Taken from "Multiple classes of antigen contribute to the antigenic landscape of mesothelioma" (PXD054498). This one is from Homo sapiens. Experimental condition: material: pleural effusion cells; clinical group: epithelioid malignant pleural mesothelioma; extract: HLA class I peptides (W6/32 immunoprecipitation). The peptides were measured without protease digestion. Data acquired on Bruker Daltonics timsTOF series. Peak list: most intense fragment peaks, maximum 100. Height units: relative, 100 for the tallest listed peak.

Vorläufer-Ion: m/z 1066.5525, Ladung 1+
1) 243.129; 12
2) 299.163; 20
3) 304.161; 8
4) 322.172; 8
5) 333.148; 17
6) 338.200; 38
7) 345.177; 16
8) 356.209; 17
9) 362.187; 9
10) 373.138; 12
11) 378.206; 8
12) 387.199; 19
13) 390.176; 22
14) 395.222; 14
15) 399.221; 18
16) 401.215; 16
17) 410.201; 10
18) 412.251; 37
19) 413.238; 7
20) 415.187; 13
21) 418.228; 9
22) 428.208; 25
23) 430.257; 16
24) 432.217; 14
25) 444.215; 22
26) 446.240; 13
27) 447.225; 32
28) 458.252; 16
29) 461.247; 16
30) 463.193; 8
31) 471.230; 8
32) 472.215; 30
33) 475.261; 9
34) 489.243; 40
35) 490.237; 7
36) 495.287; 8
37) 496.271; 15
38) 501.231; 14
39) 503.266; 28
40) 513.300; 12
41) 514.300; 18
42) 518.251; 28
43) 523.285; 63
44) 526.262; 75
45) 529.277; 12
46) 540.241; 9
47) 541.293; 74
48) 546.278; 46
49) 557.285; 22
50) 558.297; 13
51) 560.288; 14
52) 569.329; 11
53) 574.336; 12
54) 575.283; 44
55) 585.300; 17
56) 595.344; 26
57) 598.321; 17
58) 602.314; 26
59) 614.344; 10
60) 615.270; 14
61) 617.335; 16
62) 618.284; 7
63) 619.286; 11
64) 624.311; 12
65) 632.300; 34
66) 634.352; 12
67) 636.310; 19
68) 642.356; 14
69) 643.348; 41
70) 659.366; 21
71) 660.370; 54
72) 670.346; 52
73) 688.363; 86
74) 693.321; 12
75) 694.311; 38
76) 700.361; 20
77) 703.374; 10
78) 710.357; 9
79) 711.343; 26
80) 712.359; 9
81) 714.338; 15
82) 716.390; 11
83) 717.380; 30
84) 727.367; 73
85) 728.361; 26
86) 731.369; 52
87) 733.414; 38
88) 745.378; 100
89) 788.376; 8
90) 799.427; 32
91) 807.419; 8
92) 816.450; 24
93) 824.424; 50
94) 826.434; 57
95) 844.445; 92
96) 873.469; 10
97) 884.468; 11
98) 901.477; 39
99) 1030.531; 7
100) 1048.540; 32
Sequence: ELIGQFGVGF
Probability: 0.99
Modifications: none | Chemical formula: C51H75N11O14 | Intensity explained: 49% | Bond coverage: 8 of 9 | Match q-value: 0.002 | Source protein: Endoplasmin (HSP90B1, P14625) | Residues: 190-199 | Precursor neutral mass: 1065.545 Da
Fragment matches:
243.129  b2
304.161  y3-H2O
322.172  y3
333.148  int(GQF)
356.209  b3
390.176  int(GQFG)
412.251  int(LIGQ)
413.238  b4
432.217  int(QFGV)
446.240  int(IGQF)
513.300  a5
523.285  b5-H2O
526.262  y5
541.293  b5
660.370  a6
670.346  b6-H2O
688.363  b6
694.311  y7-NH3
711.343  y7
717.380  a7
727.367  b7-H2O
728.361  b7-NH3
745.378  b7
807.419  y8-NH3
816.450  a8
824.424  y8
826.434  b8-H2O
844.445  b8
873.469  a9
884.468  b9-NH3
901.477  b9
1048.540  prec-H2O